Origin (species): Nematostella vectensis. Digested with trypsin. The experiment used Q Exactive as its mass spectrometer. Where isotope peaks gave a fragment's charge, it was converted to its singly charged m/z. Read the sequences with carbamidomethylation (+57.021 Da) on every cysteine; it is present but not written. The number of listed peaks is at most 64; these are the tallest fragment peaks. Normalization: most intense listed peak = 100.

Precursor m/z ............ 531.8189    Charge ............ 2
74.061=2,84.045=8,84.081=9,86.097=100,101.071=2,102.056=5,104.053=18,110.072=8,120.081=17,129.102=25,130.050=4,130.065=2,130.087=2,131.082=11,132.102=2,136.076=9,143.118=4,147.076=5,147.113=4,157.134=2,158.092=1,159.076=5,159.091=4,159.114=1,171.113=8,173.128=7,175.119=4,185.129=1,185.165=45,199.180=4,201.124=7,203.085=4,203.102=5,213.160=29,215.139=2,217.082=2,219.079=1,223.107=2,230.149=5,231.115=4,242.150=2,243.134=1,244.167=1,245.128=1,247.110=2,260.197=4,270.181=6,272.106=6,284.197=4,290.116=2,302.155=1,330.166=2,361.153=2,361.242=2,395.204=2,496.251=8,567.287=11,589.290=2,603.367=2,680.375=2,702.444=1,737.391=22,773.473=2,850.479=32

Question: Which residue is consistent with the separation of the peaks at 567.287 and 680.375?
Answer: The spacing of 113.088 matches leucine or isoleucine (L/I), whose residue mass is 113.084.

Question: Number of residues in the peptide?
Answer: Residues: 10.

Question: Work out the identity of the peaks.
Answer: [(175.119, "y1"), (395.204, "y3"), (496.251, "y4"), (567.287, "y5"), (680.375, "y6"), (737.391, "y7"), (850.479, "y8"), (213.160, "b2"), (158.092, "y1-NH3"), (185.165, "a2"), (143.118, "int. LG-CO"), (157.134, "int. LA-CO"), (171.113, "int. LG"), (185.129, "int. LA"), (242.150, "int. GLA"), (270.181, "int. VLG"), (284.197, "int. LGL"), (74.061, "immonium T"), (86.097, "immonium L/I"), (136.076, "immonium Y")]

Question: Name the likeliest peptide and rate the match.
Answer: IVLGLATYGR
Reliability: secure, 99%
Not ruled out: none close

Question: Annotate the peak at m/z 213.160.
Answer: m/z 213.160 is labelled b2, which refers to the first 2 residues (IV), charge 1+.

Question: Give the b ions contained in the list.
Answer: b2.